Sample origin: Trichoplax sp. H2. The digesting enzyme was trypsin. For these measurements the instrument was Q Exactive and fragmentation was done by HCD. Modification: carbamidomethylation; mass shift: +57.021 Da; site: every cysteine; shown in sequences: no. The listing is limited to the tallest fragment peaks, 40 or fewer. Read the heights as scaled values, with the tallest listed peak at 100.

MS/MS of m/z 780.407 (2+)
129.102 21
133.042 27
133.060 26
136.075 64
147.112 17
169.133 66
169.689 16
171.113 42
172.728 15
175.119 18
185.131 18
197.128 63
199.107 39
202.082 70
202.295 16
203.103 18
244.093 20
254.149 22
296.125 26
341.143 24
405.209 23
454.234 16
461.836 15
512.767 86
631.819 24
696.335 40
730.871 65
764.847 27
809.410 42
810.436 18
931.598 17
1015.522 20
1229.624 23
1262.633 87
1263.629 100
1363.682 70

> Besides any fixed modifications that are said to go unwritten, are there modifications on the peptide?
Negative.

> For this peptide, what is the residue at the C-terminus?
Arginine, written R.

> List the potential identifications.
VPTPDQILYQTER (confidence 99%)

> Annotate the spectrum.
- y10 isotope, 1263.629
- y10, 1262.633
- y11, 1363.682
- a2, 169.133
- y12^2+, 730.871
- Imm-Y, 136.075
- b2, 197.128
- internal PT-CO, 171.113
- y6, 809.410
- y5, 696.335
- internal PT, 199.107
- y10^2+, 631.819
- internal PDQ, 341.143
- y3, 405.209
- internal DQ, 244.093
- y1, 175.119

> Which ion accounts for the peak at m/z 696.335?
The peak at m/z 696.335 is assigned to y5, which represents the last 5 residues (YQTER), charge 1+.